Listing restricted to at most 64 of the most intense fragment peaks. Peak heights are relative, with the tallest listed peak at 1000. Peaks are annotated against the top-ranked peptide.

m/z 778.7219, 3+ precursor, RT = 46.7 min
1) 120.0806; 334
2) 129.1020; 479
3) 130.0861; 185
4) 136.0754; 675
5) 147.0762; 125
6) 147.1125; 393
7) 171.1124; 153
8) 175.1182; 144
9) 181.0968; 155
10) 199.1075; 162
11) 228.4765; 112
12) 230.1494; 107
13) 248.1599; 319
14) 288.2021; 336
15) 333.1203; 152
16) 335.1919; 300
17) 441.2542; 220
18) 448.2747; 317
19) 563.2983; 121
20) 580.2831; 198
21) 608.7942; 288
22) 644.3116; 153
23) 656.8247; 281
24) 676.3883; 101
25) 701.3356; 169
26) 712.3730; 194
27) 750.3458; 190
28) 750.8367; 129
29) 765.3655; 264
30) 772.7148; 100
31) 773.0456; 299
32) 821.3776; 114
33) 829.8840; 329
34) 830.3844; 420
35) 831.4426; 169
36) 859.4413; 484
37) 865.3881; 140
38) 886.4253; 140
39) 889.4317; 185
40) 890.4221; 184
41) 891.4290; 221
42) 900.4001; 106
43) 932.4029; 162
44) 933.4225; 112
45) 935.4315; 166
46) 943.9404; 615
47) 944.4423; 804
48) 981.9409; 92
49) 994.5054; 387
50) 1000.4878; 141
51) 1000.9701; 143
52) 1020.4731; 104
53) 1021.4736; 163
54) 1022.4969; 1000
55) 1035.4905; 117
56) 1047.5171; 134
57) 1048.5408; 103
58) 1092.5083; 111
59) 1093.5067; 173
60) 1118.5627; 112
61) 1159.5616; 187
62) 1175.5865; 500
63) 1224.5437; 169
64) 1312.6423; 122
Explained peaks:
m/z 147.11: y1
m/z 248.16: y2
m/z 335.19: y3
m/z 448.27: y4
m/z 563.30: y5
m/z 676.39: y6
m/z 1047.52: y9
m/z 1118.56: y10
m/z 1175.59: y11
m/z 1312.64: y12
m/z 656.82: y12 2+
m/z 441.25: b4
m/z 712.37: b7
m/z 859.44: b8
m/z 1022.50: b9
m/z 1159.56: b10
m/z 580.28: b10 2+
m/z 608.79: b11 2+
m/z 644.31: b12 2+
m/z 701.34: b13 2+
m/z 765.37: b14 2+
m/z 829.88: b15 2+
m/z 886.43: b16 2+
m/z 943.94: b17 2+
m/z 1000.49: b18 2+
m/z 129.10: y1-H2O
m/z 130.09: y1-NH3
m/z 230.15: y2-H2O
m/z 821.38: b15-NH3 2+
m/z 935.43: b17-NH3 2+
m/z 1035.49: b19-NH3 2+
m/z 831.44: a8
m/z 994.51: a9
m/z 772.71: p-H2O 3+
m/z 773.05: p-NH3 3+
m/z 120.08: immonium F
m/z 136.08: immonium Y
m/z 830.38: b15 2+ isotope
m/z 944.44: b17 2+ isotope
Best candidate: RGQVPSSFYHGANQELDLSTK (confidence 0.99)
Mods: none; Molecular formula: C101H156N30O34; Theoretical neutral mass: 2333.1400 Da; Precursor error: +1.6 ppm; Share of listed intensity explained: 75%; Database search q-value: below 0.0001; Species: Homo sapiens; Precursor neutral mass: 2333.144 Da

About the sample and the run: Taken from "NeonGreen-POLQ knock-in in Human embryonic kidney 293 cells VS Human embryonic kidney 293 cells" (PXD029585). Material from Homo sapiens was analysed. Sample conditions: strain: HEK-293T; material: nuclear extract; extract: mNeonGreen-Trap immunoprecipitation. Digested with trypsin. Data were collected with HCD fragmentation on Orbitrap Exploris 480.